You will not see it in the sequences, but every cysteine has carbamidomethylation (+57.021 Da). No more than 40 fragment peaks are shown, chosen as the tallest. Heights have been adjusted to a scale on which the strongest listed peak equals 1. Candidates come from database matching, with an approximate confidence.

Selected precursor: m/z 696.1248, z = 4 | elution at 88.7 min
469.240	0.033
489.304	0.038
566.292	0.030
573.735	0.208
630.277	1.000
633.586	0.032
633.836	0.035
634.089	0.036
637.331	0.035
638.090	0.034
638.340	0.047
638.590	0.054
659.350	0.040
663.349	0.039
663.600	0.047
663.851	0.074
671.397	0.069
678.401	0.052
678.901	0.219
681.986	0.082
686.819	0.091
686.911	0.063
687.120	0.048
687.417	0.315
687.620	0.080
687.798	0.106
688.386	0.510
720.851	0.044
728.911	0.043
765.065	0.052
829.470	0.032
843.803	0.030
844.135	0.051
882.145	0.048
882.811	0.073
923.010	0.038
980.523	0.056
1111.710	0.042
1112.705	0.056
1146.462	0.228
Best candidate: HDSILAGKDTSSLDAAIRAALADGKATL, probability 90%
PTMs: none
Formula: C118H201N35O42
Monoisotopic mass: 2780.4668 Da
Share of listed intensity explained: 13%
From protein: Fe-assimilating protein 1 (h43, Q9LD42)
Taxon: Chlamydomonas reinhardtii
Neutral mass: 2780.470 Da
Annotated peaks:
b9²⁺ 469.240
y5 489.304
b5 566.292
b6 637.331
y14²⁺ 671.397
b14²⁺ 720.851
y15²⁺ 728.911
b23³⁺ 765.065
y26³⁺ 843.803
y26³⁺ 13C 844.135
y27³⁺ 882.145
y19²⁺ 923.010
y20²⁺ 980.523

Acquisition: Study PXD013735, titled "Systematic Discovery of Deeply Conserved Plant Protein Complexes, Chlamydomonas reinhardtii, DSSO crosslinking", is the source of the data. Source organism: Chlamydomonas reinhardtii. Recorded for this sample: run type: fraction series; strain: UTEX 90; material: whole-cell native extract; treatment: DSSO crosslinking (0.5 mM, 1 hour); extract: size exclusion chromatography fraction of native extract; fraction: SEC fraction 14. The peptides come from proteins digested with chymotrypsin. Instrument and fragmentation method: Orbitrap Fusion Lumos, CID.